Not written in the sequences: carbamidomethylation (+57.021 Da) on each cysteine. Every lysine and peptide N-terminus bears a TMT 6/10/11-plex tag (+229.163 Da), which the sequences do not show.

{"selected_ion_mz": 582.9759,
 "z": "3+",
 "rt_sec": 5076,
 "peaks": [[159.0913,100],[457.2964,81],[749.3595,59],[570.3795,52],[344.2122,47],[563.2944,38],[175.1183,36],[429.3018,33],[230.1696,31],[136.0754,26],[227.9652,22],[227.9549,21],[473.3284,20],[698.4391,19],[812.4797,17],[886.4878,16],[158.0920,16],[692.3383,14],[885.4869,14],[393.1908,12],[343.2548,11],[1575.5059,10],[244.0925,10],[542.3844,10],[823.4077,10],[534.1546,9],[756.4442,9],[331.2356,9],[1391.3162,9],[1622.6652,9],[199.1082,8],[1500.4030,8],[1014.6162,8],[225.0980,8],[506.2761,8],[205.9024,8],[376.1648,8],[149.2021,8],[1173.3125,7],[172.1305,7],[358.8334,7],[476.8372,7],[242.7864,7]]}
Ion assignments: 175.1183: y1 +R | 393.1908: y3 +SM | 506.2761: y4 +L | 563.2944: y5 +G | 692.3383: y6 +E | 749.3595: y7 +G | 344.2122: b1 +N | 457.2964: b2 +L | 570.3795: b3 +L | 698.4391: b4 +Q | 812.4797: b5 +N | 158.0920: y1-NH3 | 376.1648: y3-NH3 | 429.3018: a2 | 542.3844: a3 | 244.0925: int(GEG) | 159.0913: Imm-W | 230.1696: intact tag
ID: NLLQNWGEGLSMR
Chance of being right: 99%
PTMs: only the fixed ones | Molecular formula: C73[13C]4H124N21[15N]O22S | Precursor mass error: -1.5 ppm | Intensity explained: 68% | Backbone bonds with an ion: 11 of 12 | Protein match: Myosin-2 essential light chain (Dmel\CG17272, Q9VDI3) | Protein positions: 103-115 | Species: Drosophila melanogaster | Residues the ladder does not order: S11-M12

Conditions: Source species: Drosophila melanogaster. Sample conditions: material: embryos; time: 18-24 h after egg laying; extract: anti-HA immunoprecipitation; mixed conditions: BRWD3-HA IP and Oregon-R control IP, 3 replicates each. Digestion of the proteins employed trypsin. Peptides were fragmented with HCD and the spectra were recorded on Orbitrap Fusion.